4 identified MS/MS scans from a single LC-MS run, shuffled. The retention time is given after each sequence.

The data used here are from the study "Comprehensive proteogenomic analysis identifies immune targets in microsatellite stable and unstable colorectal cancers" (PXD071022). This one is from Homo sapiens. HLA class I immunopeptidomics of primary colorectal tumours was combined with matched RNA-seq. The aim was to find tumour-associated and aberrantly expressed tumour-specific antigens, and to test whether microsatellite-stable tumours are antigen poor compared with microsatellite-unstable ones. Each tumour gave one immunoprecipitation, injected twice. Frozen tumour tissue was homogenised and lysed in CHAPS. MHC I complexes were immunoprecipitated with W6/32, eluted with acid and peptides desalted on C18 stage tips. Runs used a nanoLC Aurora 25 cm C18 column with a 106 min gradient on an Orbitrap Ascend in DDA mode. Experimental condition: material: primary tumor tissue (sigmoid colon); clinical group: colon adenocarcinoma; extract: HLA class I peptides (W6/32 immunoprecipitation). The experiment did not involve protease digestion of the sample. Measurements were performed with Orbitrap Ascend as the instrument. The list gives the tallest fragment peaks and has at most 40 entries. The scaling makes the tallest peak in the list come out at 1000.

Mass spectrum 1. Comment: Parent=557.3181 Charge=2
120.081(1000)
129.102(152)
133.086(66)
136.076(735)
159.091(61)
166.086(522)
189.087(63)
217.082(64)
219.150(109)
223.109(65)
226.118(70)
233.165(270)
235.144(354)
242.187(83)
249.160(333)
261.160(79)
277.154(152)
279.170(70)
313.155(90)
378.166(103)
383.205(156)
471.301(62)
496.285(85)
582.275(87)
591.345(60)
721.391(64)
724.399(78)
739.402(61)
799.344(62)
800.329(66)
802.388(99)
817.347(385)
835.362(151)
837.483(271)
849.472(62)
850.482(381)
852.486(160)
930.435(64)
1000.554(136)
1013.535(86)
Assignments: immonium Y = 136.076; b7-H2O = 850.482; a2 = 249.160; y7 = 837.483; y3 = 383.205; b2 = 277.154; y8 = 1000.554; y4 = 496.285; y6 = 724.399
Assignment: IYLEVIHNL
Probability correct: 0.99
Recorded at 100.0 min

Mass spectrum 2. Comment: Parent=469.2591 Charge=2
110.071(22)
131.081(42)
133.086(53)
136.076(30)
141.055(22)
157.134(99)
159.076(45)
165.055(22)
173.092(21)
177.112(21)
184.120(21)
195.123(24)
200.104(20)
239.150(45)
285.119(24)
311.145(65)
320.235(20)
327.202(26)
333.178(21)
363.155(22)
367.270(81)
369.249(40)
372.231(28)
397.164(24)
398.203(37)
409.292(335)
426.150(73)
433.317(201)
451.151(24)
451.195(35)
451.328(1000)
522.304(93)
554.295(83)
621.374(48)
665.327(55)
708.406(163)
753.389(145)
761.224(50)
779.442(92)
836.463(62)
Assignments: y6 = 708.406; y4 = 522.304; y7 = 779.442; y8 = 836.463; y5 = 621.374; b2 = 159.076; a2 = 131.081; b5-H2O = 398.203; immonium Y = 136.076
Assignment: TGASVIRAY
Probability correct: 0.99
Recorded at 46.9 min

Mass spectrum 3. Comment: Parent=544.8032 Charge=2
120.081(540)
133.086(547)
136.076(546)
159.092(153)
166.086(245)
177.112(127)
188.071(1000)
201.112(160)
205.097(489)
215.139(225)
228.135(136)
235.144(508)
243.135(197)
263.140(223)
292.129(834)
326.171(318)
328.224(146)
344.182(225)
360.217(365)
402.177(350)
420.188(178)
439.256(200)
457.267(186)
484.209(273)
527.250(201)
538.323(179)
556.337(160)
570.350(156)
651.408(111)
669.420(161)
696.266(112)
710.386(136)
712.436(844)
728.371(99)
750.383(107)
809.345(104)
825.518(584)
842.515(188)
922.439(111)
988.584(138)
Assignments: y2 = 292.129; y1 = 205.097; y3-H2O = 402.177; b3-H2O = 326.171; b3 = 344.182; a2 = 215.139; b4-H2O = 439.256; b2 = 243.135; b4 = 457.267; y3 = 420.188; b6 = 669.420; b5 = 570.350; immonium W = 159.092; internal-TIL = 328.224; b6-H2O = 651.408
Assignment: IETILVQSW
Probability correct: 0.99
Recorded at 106.5 min

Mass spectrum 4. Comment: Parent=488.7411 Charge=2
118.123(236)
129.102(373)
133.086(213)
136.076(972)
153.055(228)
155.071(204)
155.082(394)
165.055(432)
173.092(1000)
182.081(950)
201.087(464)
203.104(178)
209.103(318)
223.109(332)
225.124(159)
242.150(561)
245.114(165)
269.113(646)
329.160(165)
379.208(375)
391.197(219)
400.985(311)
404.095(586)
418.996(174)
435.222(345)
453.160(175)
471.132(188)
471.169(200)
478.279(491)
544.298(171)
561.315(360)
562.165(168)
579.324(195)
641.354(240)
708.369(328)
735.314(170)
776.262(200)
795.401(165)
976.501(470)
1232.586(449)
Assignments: immonium Y = 136.076; y1 = 182.081; y2 = 269.113; internal-AVA = 242.150; b5 = 478.279; b4 = 379.208; b6-H2O = 561.315; b7 = 708.369; b2 = 209.103; b6 = 579.324; b8 = 795.401
Assignment: HAVAVTESY
Probability correct: 0.99
Recorded at 37.5 min